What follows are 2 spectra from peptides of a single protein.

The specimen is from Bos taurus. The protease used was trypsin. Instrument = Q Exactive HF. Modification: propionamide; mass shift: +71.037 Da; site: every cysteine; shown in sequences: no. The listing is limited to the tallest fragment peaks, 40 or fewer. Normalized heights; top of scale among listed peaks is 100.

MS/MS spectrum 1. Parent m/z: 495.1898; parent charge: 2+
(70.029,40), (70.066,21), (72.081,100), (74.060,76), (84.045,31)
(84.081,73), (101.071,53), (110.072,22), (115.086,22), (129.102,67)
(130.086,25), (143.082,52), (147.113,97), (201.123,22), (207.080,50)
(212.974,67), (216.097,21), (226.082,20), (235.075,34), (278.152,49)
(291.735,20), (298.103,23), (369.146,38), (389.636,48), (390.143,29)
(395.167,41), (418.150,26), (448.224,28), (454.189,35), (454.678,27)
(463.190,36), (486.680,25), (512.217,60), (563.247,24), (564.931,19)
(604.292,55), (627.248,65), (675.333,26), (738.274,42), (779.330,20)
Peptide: M(+15.99)SQDSM(+15.99)MK (confidence 90%) or M(+15.99)SQDSMM(+15.99)K (confidence 10%)
The doubt is over which residue is modified.
Identified fragments, taking the likeliest candidate:
y1	147.113
Imm-K-NH3	84.081
y1-H2O	129.102
y5	627.248
y4	512.217
Imm-Q	101.071
a2	207.080
y2	278.152
y6-NH3	738.274
precursor-CH4SO^2	463.190
b2	235.075
Imm-Q-NH3	84.045
y4-CH4SO	448.224
y1-NH3	130.086
precursor-NH3^2	486.680
y5-CH4SO	563.247

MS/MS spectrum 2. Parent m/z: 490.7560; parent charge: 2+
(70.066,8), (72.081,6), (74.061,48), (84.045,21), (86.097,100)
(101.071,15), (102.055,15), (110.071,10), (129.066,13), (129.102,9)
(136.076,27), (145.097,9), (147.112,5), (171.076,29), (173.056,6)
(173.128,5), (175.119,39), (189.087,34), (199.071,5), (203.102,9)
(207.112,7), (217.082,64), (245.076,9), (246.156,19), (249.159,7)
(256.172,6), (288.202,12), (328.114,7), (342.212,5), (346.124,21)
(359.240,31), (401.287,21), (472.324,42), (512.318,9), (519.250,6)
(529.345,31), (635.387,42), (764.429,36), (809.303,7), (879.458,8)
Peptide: TDEYLLAR (confidence 99%)
Identified fragments:
Imm-L/I	86.097
b2	217.082
a1	74.061
y4	472.324
y5	635.387
y1	175.119
y6	764.429
a2	189.087
y3	359.240
Imm-Y	136.076
b3	346.124
Imm-E-H2O	84.045
y2	246.156
Imm-E	102.055
internal DE	245.076
y7	879.458
b3-H2O	328.114
b2-H2O	199.071
y3-NH3	342.212

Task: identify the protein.
DAB adaptor protein 2 (DAB2, F1N371).

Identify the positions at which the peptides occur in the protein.
TDEYLLAR (35-42), MSQDSMMK (68-75).

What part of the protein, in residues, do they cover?
2% of the protein: 16 of 768 residues.